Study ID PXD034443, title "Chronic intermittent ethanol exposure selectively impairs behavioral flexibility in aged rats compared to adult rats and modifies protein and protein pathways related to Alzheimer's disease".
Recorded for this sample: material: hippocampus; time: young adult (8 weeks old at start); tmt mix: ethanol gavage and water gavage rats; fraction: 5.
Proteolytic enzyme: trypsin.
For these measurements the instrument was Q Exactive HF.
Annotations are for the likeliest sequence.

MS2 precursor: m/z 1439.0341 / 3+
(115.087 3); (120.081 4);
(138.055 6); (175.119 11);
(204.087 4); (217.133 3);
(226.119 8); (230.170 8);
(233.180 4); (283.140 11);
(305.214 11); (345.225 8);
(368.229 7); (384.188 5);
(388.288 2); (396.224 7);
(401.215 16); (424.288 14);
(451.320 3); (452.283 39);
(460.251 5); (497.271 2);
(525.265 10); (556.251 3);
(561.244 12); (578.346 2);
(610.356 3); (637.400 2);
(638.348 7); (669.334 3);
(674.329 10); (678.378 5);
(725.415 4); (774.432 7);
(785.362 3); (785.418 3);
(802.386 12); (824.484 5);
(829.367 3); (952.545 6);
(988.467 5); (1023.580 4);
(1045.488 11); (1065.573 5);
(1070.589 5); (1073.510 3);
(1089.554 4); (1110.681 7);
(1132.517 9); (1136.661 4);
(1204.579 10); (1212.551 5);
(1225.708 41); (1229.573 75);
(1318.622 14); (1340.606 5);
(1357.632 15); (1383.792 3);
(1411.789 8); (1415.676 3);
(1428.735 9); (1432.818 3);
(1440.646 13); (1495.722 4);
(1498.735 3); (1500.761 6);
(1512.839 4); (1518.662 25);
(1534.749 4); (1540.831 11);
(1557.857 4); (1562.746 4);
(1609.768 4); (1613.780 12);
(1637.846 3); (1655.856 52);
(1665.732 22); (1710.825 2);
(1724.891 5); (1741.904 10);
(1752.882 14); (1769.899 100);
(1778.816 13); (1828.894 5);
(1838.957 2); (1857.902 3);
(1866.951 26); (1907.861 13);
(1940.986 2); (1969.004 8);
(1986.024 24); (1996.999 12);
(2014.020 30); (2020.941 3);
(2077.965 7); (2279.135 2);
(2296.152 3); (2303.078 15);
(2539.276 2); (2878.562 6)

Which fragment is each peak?
175.119	y1
401.215	y3
561.244	y4
674.329	y5
802.386	y6
988.467	y7
1045.488	y8
1132.517	y9
1229.573	y10
1357.632	y11
452.283	b1
678.378	b3
1110.681	b4
1225.708	b5
1411.789	b6
1540.831	b7
1655.856	b8
1769.899	b9
1866.951	b10
2014.020	b11
2296.152	b14
384.188	y3-NH3
785.362	y6-NH3
1212.551	y10-NH3
1340.606	y11-NH3
1637.846	b8-H2O
1752.882	b9-NH3
1996.999	b11-NH3
2279.135	b14-NH3
1534.749	b20-H2O^2
424.288	a1
1383.792	a6
1512.839	a7
1741.904	a9
1838.957	a10
1986.024	a11
226.119	internal PQ
283.140	internal PQG
396.224	internal PQGI
525.265	internal PQGIE
556.251	internal PSGWQ
638.348	internal PQGIEL
669.334	internal PSGWQL
774.432	internal PEK[TMTpro]D
1089.554	internal PEK[TMTpro]DWE
120.081	immonium F
305.214	cleaved tag

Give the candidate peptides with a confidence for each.
[TMTpro]-FPEK[TMTpro]DWEDNPFPQGIELFC[Carbamidomethyl]QPSGWQLC[Carbamidomethyl]PER [very strong, 99%]

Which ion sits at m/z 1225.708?
m/z 1225.708 is labelled b5, which refers to the first 5 residues (FPEKD), charge 1+.